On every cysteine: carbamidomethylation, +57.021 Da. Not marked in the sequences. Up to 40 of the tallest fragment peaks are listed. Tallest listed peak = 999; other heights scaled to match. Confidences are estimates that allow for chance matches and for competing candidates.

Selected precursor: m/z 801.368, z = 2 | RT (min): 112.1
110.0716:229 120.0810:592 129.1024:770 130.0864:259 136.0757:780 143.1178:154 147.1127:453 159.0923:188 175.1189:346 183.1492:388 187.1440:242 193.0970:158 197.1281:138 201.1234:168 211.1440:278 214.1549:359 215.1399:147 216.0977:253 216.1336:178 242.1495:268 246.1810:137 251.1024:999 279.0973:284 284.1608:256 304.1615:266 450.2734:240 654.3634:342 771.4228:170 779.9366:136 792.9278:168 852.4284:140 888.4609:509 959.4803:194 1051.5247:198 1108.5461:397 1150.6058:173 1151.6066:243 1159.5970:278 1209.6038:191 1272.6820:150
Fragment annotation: 120.0810 F immonium | 129.1024 y1-H2O | 130.0864 y1-NH3 | 136.0757 Y immonium | 147.1127 y1 | 216.0977 int NT | 246.1810 y2 | 251.1024 a2 | 279.0973 b2 | 450.2734 y4 | 654.3634 y6 | 888.4609 y8 | 1051.5247 y9 | 1108.5461 y10 | 1209.6038 y11
Candidate: DYNTGYSFGFGFVK
Match probability: 0.99
Next best: none in contention
Elemental formula: C77H100N16O22
Monoisotopic mass: 1600.7198 Da
Cleavages seen: 9 of 13
Residues the ladder does not order: D1-Y2, S7-F8, G9-F10, G11-F12

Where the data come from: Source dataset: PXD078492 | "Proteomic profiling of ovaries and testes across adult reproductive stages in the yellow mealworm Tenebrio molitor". Sample source (organism): Tenebrio molitor. Sample details: material: ovary; time: 1 days post-eclosion. Protein cleavage by trypsin. Precursors were fragmented using HCD; instrument: Q Exactive HF.